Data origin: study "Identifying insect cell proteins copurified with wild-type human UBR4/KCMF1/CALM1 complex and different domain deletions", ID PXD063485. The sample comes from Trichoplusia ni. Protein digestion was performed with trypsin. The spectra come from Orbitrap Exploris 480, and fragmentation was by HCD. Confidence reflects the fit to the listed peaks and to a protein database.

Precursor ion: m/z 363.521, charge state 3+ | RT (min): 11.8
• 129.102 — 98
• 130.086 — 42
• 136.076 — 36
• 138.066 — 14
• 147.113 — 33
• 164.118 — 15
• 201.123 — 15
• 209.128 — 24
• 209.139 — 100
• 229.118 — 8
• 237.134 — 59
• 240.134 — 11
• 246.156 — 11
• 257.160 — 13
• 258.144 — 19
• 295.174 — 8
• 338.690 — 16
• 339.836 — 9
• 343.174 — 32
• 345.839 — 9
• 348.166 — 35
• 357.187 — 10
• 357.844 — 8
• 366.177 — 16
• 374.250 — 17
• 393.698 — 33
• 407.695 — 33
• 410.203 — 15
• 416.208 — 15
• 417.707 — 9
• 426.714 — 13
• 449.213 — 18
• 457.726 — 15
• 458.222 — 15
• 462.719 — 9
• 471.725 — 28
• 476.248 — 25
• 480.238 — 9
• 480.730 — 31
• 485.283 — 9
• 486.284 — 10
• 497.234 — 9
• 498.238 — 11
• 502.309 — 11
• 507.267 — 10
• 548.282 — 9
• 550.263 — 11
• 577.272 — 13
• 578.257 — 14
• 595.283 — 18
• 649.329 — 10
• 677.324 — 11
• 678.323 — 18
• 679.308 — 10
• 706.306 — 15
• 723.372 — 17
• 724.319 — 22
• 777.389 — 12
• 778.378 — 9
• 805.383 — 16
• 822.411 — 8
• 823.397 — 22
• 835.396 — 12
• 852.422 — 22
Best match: HVEYREQK
Confidence: 99%
Other contenders: none close
Monoisotopic mass: 1087.5411 Da
Explained intensity: 59%
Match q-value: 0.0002
Observed mass: 1087.541 Da
Interpreted peaks:
a2 209.139
y1-H2O 129.102
b2 237.134
y1-NH3 130.086
Y immonium 136.076
b3-H2O 348.166
y1 147.113
b6^2 407.695
b5^2 343.174
b7^2 471.725
y7^2 476.248
y6 852.422
y2-NH3 258.144
int EYR 449.213
y5 723.372
b3 366.177
int VE-CO 201.123
int EYRE 578.257
int YREQ 577.272
y6^2 426.714
y2-H2O 257.160
y6-NH3 835.396
int VEYR 548.282
y6-H2O^2 417.707
b7-H2O^2 462.719
precursor-NH3^3 357.844
int VE 229.118